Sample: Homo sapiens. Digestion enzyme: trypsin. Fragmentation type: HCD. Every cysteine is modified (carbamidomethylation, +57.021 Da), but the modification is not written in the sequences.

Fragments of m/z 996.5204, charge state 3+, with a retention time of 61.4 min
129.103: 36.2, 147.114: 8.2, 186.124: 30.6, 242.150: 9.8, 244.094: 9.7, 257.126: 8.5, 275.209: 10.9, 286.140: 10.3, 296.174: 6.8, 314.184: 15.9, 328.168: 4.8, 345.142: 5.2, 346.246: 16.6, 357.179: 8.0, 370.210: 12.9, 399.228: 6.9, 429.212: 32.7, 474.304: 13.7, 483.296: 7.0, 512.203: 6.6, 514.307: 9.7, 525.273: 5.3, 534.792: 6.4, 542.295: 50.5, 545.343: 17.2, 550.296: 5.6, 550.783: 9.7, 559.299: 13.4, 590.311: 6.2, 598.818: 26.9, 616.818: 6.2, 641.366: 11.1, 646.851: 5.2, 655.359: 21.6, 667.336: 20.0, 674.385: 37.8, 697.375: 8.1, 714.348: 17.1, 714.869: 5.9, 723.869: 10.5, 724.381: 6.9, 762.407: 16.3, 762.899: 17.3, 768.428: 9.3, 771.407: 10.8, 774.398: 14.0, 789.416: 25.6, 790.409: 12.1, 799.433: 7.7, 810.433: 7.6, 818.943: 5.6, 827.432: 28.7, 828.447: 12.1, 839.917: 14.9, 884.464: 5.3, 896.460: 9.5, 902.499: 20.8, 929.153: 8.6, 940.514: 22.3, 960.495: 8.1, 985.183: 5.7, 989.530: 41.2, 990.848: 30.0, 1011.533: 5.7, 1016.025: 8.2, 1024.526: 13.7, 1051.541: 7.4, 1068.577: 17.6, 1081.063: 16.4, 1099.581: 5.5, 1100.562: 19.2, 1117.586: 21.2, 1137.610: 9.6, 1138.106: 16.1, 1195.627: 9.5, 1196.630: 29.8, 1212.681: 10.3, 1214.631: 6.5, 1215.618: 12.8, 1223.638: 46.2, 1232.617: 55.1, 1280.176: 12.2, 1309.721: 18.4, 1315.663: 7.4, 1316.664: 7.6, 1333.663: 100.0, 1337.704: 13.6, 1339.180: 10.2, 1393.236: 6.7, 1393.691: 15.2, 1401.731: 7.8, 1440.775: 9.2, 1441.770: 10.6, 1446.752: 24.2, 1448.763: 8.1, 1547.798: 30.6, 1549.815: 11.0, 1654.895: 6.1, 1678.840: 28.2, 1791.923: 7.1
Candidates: {"GKQDIGDILQQIMTITDQSLDEAQAKK": "99%"}
Elemental formula: C126H215N35O46S | Mass error: +3.8 ppm | Explained intensity: 85% | Backbone bonds with an ion: 24 of 26 | From protein: Pre-B-cell leukemia transcription factor 2 (PBX2, P40425) | Protein positions: 49-75 | Taxon: Homo sapiens | Order not fixed by the main ion series: G1-K2, G6-D7
What each peak is:
y1-H2O: 129.10
y1: 147.11
b2: 186.12
int(LQ): 242.15
int(QD): 244.09
int(QQ): 257.13
y2: 275.21
int(DIG): 286.14
b3-H2O: 296.17
b3: 314.18
int(TDQ): 345.14
y3: 346.25
int(QDI): 357.18
int(LQQ): 370.21
int(IGDI): 399.23
b4: 429.21
y4: 474.30
int(ILQQ): 483.30
b5-NH3: 525.27
b10^2+: 534.79
b5: 542.30
y5: 545.34
y10-H2O^2+: 550.30
y10-NH3^2+: 550.78
y10^2+: 559.30
b11-NH3^2+: 590.31
b11^2+: 598.82
y11^2+: 616.82
b12-NH3^2+: 646.85
b12^2+: 655.36
y12^2+: 667.34
y6: 674.39
b7: 714.35
y13-H2O^2+: 714.87
b14-H2O^2+: 762.41
b14-NH3^2+: 762.90
b14^2+: 771.41
y14^2+: 774.40
y7: 789.42
a8: 799.43
b15-H2O^2+: 818.94
b8: 827.43
y15^2+: 839.92
y16^2+: 896.46
y8: 902.50
b9: 940.51
y17^2+: 960.50
y9: 989.53
p-NH3^3+: 990.85
y18^2+: 1024.53
b10-NH3: 1051.54
b10: 1068.58
y19^2+: 1081.06
y10-H2O: 1099.58
y10-NH3: 1100.56
y10: 1117.59
y20^2+: 1137.61
y20^2+ isotope: 1138.11
b11: 1196.63
y22-H2O^2+: 1214.63
y22^2+: 1223.64
y11: 1232.62
y23^2+: 1280.18
b12: 1309.72
y12-H2O: 1315.66
y12-H2O isotope: 1316.66
y12: 1333.66
y24^2+: 1337.70
y25^2+: 1401.73
y13: 1446.75
y14: 1547.80
b15: 1654.90
y15: 1678.84
y16: 1791.92